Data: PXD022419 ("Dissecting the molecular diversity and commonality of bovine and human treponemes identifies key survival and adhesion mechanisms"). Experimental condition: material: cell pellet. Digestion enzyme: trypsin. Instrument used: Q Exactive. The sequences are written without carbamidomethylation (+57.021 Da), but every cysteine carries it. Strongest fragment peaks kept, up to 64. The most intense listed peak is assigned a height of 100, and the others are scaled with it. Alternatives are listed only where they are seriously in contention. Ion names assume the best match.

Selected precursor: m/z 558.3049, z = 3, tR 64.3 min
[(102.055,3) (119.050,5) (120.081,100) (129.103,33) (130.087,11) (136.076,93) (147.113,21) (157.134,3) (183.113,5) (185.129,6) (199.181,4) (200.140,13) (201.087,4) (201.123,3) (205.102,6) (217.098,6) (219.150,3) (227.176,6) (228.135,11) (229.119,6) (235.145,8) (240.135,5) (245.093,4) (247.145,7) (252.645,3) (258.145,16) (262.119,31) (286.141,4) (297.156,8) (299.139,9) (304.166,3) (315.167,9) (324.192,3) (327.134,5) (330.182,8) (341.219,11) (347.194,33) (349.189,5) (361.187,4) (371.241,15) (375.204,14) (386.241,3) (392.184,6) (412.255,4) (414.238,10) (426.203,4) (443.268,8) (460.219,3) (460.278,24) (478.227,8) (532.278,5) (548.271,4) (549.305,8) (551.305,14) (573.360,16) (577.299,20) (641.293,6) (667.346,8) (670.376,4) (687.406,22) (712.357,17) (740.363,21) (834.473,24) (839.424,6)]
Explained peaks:
- 147.11: y1 +K
- 347.19: y3 +AE
- 460.28: y4 +L
- 573.36: y5 +L
- 687.41: y6 +N
- 834.47: y7 +F
- 315.17: b3 +GKE
- 414.24: b4 +V
- 577.30: b5 +Y
- 740.36: b6 +Y
- 839.42: b7 +V
- 129.10: y1-H2O
- 130.09: y1-NH3
- 258.15: y2-H2O
- 670.38: y6-NH3
- 297.16: b3-H2O
- 386.24: a4
- 549.31: a5
- 157.13: internal LA-CO
- 185.13: internal LA
- 199.18: internal LL-CO
- 200.14: internal NL-CO
- 201.09: internal AE
- 201.12: internal EV-CO
- 219.15: internal VF-CO
- 227.18: internal LL
- 228.14: internal NL
- 229.12: internal EV
- 247.15: internal VF
- 262.12: internal FN
- 299.14: internal YY-CO
- 327.13: internal YY
- 341.22: internal NLL
- 361.19: internal VFN
- 375.20: internal FNL
- 392.18: internal EVY
- 412.26: internal NLLA
- 426.20: internal VYY
- 102.06: immonium E
- 120.08: immonium F
- 136.08: immonium Y
Likeliest peptide: GKEVYYVFNLLAEK [medium]; alternatively GKEVYYVFNILAEK [very low]
Observed mass: 1671.893 Da